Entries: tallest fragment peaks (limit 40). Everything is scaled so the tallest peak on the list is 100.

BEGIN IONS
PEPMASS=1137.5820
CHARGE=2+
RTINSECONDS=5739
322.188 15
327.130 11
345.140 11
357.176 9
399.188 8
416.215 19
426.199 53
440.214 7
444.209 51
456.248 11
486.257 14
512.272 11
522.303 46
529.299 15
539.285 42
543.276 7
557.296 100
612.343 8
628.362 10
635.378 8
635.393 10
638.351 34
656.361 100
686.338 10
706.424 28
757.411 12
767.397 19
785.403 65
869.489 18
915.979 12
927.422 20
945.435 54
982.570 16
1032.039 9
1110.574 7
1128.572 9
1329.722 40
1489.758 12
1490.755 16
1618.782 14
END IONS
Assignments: y2 (322.188), b4-H2O (327.130), b4 (345.140), a5 (416.215), b5-H2O (426.199), b5 (444.209), y4 (522.303), a6 (529.299), b6-H2O (539.285), b6 (557.296), y5 (635.393), b7-H2O (638.351), b7 (656.361), y6 (706.424), a8 (757.411), b8-H2O (767.397), b8 (785.403), y7 (869.489), y15²⁺ (915.979), b9-H2O (927.422), b9 (945.435), y8 (982.570), parent-H2O²⁺ (1128.572), y11 (1329.722), y12 (1489.758), y12 isotope (1490.755), y13 (1618.782)
Proposed peptide: AGDTVLVEC(cam)PSYLYALSIFR (99%)
Modifications: carbamidomethylation on C9; Elemental formula: C104H160N24O31S; Monoisotopic mass: 2273.1402 Da; Bonds covered: 12 of 19; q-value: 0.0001

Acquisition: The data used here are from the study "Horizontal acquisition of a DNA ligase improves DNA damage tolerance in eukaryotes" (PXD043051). Taxonomy: Adineta vaga. The protein sample was treated with trypsin for digestion. The peptides were measured on timsTOF Pro.